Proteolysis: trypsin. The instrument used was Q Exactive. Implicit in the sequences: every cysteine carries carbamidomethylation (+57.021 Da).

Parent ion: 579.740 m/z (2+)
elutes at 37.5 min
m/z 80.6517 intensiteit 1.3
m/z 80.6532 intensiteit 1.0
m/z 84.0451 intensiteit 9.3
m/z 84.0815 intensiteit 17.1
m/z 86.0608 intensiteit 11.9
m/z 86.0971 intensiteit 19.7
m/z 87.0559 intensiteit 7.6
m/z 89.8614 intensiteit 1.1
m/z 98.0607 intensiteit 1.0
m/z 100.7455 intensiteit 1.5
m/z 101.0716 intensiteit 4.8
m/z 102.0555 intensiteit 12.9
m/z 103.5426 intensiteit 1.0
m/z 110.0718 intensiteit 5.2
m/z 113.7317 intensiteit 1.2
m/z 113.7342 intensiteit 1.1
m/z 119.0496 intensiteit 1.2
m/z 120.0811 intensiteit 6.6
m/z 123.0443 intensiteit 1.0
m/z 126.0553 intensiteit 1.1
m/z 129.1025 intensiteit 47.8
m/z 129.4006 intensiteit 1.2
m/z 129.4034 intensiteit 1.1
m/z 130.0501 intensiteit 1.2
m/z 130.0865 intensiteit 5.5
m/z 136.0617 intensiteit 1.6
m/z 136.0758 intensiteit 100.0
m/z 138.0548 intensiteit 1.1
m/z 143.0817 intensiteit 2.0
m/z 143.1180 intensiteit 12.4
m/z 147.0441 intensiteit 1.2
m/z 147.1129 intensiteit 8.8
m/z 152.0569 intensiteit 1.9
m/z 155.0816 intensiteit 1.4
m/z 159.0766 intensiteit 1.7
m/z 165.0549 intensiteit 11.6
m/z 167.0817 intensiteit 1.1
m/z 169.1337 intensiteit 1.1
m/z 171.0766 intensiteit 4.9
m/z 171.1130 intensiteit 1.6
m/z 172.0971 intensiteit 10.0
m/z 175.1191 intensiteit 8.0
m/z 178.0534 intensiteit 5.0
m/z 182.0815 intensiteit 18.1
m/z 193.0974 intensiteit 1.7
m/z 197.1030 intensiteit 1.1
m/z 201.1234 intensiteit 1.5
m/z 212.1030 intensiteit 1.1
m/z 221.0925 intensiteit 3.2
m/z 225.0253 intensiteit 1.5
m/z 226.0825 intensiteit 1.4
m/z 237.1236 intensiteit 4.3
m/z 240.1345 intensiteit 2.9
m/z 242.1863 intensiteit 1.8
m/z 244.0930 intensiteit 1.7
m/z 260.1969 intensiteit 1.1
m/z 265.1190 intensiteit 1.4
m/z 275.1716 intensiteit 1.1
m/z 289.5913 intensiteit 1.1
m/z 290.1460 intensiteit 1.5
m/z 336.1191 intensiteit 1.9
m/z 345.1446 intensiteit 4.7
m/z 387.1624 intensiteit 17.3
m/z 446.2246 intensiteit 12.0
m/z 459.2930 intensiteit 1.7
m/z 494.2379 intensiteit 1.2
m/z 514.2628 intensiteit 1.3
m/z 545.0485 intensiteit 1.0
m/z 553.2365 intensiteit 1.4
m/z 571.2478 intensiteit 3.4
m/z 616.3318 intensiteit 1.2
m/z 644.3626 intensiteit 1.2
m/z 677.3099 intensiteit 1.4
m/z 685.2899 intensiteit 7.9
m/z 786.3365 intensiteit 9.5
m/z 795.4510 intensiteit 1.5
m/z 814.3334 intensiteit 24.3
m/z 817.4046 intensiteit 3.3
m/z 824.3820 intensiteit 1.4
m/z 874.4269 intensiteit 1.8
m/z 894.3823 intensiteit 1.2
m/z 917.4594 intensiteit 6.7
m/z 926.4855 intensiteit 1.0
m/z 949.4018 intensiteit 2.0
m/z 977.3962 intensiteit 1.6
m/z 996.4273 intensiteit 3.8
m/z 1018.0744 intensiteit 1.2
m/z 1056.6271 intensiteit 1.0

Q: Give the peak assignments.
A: 182.08 is y1 +Y | 345.14 is y2 +Y | 387.16 is b3 +RDD | 571.25 is b5 +PS | 685.29 is b6 +N | 814.33 is b7 +E | 977.40 is b8 +Y | 553.24 is b5-H2O | 786.34 is a7 | 949.40 is a8 | 84.05 is imm E-H2O | 87.06 is imm N | 102.06 is imm E | 136.08 is imm Y

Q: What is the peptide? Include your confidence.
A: RDDPSNEYY (98%)

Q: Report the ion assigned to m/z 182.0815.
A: It is y1 at m/z 182.0815: the last residue (Y), charge 1+.

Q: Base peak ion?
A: The annotation at m/z 136.0758 is imm Y, which stands for the immonium ion of tyrosine.